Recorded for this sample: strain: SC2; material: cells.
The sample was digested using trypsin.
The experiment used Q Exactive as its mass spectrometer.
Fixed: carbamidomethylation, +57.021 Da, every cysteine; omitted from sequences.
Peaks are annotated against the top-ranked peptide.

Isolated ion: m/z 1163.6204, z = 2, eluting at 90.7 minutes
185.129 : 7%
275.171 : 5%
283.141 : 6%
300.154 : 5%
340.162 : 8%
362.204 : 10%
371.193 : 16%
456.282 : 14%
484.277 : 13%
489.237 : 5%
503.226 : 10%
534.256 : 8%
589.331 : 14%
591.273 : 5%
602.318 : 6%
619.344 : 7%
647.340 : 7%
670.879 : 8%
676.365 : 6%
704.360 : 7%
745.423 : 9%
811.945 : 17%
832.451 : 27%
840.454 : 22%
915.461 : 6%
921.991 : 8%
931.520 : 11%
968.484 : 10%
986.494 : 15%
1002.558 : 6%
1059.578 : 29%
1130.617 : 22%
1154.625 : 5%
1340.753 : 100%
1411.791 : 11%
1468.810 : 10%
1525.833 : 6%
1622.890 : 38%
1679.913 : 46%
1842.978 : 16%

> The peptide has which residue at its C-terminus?
K, lysine.

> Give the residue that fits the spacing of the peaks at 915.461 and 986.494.
The match is alanine (A): gap 71.033, residue mass 71.037.

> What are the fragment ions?
185.129 -> b(2), 275.171 -> y(3), 283.141 -> internal-PGGA, 300.154 -> internal-LEG, 362.204 -> y(4), 371.193 -> b(4), 456.282 -> a(5), 484.277 -> b(5), 589.331 -> y(6), 619.344 -> a(6), 647.340 -> b(6), 670.879 -> y(15)^2, 676.365 -> a(7), 704.360 -> b(7), 745.423 -> y(8), 811.945 -> y(19)^2, 832.451 -> y(9), 840.454 -> y(20)^2, 915.461 -> b(10), 921.991 -> y(21)^2, 931.520 -> y(10), 968.484 -> b(11)-H2O, 986.494 -> b(11), 1002.558 -> y(11), 1059.578 -> y(12), 1130.617 -> y(13), 1154.625 -> precursor-H2O^2, 1340.753 -> y(15), 1411.791 -> y(16), 1468.810 -> y(17), 1525.833 -> y(18), 1622.890 -> y(19), 1679.913 -> y(20), 1842.978 -> y(21)

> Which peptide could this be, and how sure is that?
ALEGLYGPGGAPLAGAVSGVNLSGAK [0.99]